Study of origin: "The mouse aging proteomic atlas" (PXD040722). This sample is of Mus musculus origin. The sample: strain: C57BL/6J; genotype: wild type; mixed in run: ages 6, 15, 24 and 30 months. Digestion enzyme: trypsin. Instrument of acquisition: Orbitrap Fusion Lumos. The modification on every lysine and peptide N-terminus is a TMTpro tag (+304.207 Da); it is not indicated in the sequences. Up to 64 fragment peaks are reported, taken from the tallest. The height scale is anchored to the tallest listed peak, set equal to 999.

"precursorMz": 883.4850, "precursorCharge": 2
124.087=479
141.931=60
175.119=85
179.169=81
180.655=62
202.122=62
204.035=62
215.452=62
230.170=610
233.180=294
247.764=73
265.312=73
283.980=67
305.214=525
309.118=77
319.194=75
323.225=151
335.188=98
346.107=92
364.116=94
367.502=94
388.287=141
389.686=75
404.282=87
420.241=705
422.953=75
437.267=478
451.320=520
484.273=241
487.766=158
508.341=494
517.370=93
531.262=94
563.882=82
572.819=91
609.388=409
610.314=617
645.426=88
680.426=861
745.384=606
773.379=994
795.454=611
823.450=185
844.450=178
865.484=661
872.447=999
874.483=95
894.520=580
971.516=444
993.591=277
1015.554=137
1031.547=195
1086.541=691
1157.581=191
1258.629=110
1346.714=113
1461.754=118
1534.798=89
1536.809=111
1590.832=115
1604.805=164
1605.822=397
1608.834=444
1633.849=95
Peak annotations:
451.32: y1 +K
508.34: y2 +G
971.52: y6
1086.54: y7 +D
517.37: b2 +LV
680.43: b3 +Y
795.45: b4 +D
1258.63: b8
874.48: parent-H2O++
305.21: whole tag
Peptide call: LVYDSW(ox)SSGK, low, 40%; other, low, 60%